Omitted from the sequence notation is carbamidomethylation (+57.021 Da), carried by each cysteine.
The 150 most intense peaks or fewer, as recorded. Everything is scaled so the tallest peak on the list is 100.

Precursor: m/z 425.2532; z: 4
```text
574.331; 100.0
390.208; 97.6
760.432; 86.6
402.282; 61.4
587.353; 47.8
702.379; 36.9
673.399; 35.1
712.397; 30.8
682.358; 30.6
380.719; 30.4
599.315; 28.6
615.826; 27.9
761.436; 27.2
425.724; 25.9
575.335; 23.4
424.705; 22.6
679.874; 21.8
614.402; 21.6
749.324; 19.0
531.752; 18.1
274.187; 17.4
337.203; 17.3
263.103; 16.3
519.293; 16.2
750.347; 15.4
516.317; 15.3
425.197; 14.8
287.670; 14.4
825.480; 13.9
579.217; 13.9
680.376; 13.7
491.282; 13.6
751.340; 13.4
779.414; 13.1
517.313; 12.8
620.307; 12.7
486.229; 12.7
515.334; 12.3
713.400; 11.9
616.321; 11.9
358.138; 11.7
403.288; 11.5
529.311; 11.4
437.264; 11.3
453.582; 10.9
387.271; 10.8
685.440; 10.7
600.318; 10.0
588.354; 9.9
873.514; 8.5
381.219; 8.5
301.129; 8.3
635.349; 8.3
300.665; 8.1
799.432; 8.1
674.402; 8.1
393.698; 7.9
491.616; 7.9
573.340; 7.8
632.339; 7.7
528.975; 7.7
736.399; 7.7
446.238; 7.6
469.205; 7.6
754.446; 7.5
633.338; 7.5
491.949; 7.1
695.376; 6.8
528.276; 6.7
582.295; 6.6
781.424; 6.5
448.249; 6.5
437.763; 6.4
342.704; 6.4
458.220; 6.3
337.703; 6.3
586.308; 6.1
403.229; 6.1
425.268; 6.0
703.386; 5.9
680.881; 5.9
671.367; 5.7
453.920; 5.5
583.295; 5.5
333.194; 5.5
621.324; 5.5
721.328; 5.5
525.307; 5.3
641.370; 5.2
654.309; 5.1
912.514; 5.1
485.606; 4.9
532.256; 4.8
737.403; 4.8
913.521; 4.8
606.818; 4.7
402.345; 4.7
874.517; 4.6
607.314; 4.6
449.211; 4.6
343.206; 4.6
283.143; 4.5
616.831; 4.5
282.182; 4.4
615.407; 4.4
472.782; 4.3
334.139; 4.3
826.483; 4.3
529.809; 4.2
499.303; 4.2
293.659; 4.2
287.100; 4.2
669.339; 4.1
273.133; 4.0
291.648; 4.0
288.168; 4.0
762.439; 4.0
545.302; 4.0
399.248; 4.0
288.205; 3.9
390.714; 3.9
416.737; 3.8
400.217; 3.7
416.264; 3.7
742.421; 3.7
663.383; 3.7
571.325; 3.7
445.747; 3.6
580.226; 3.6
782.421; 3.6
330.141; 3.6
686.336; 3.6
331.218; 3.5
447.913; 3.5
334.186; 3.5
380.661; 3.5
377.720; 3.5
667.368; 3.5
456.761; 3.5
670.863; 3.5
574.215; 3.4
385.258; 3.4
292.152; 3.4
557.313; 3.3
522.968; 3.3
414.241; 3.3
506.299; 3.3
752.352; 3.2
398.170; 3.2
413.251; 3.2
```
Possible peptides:
- ILLKGDNALSVGDVRK | 99%
Calculated mass: 1696.9836 Da
Error: +0.1 ppm
Share of listed intensity explained: 41%
Backbone bonds with an ion: 11 of 15
Protein: Biopolymer transport protein, ExbD/TolR family (MXAN_1447, Q1DCB9)
Order not shown by the fragments: G5-N7, V14-K16
Assignments: 287.100: GDN internal, 287.670: y5^2, 337.203: y6^2, 337.703: y6^2 isotope, 358.138: GDNA internal, 380.719: y7^2, 381.219: y7^2 isotope, 385.258: y3-NH3, 402.282: y3, 403.288: y3 isotope, 437.264: y8^2, 437.763: y8^2 isotope, 453.582: y13^3, 453.920: y13^3 isotope, 472.782: y9^2, 491.282: y14^3, 491.616: y14^3 isotope, 491.949: y14^3 2nd isotope, 499.303: y4-H2O, 517.313: y4, 528.975: y15^3, 529.311: y15^3 isotope, 574.331: y5, 575.335: y5 isotope, 606.818: y12-H2O^2, 607.314: y12-H2O^2 isotope, 615.826: y12^2, 670.863: y13-H2O^2, 671.367: y13-H2O^2 isotope, 673.399: y6, 674.402: y6 isotope, 679.874: y13^2, 680.376: y13^2 isotope, 680.881: y13^2 2nd isotope, 742.421: y7-H2O, 754.446: b7, 760.432: y7, 761.436: y7 isotope, 762.439: y7 2nd isotope, 825.480: b8, 826.483: b8 isotope, 873.514: y8, 874.517: y8 isotope

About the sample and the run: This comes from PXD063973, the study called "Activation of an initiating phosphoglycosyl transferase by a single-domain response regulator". The biological material was derived from Myxococcus xanthus DK 1622. Proteolytic enzyme: trypsin. Spectra were acquired by HCD fragmentation; the instrument was Orbitrap Exploris 480.